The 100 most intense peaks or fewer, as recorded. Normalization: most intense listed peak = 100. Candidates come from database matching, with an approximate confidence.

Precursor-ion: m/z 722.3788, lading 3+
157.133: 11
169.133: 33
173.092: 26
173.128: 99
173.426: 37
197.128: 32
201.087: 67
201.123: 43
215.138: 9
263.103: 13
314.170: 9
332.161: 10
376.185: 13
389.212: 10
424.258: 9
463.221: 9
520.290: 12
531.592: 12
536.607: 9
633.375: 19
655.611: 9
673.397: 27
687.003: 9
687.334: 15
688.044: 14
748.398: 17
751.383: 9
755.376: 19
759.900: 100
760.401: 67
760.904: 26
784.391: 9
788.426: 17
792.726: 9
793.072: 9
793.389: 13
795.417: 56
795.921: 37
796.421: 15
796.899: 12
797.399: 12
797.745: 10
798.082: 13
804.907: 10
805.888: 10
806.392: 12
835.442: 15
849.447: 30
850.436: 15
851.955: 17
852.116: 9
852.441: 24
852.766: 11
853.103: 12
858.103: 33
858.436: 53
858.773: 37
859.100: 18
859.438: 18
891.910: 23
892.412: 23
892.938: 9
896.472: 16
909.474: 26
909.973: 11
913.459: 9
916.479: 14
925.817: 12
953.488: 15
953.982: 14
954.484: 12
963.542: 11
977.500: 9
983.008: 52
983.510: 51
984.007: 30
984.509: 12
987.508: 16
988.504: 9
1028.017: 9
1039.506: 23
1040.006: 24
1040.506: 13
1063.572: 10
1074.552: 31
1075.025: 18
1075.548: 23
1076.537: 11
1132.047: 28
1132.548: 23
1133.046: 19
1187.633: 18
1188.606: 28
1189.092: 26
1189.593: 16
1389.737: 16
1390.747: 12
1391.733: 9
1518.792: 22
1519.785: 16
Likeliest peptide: TVFDIAPAYLSAQDGAELRK
Match confidence: 99%
PTMs: none | Monoisotopic mass: 2164.1164 Da | Matched intensity: 42% | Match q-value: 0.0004 | Taxon: Enterocloster hominis | Order not shown by the fragments: T1-V2, P7-Y9, G15-K20
Peak assignments:
673.397  y6
788.426  y7
916.479  y8
987.508  y9
1074.552  y10
1187.633  y11
1518.792  y14
759.900  y14++
795.417  y15++
851.955  y16++
909.474  y17++
983.008  y18++
201.123  b2
463.221  b4
751.383  y14-NH3++
173.128  a2
314.170  internal AEL
332.161  internal PAY
376.185  internal FDI
760.401  y14++ M+1
760.904  y14++ M+2
795.921  y15++ M+1
796.421  y15++ M+2
909.973  y17++ M+1
983.510  y18++ M+1
984.007  y18++ M+2
984.509  y18++ M+3
988.504  y9 M+1
1075.548  y10 M+1
1519.785  y14 M+1

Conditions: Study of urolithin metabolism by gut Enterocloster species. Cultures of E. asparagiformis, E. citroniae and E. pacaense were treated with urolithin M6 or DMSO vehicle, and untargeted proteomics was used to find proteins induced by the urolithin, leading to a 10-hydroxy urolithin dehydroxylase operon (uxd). Enzyme: trypsin. Spectra were acquired on Orbitrap Fusion.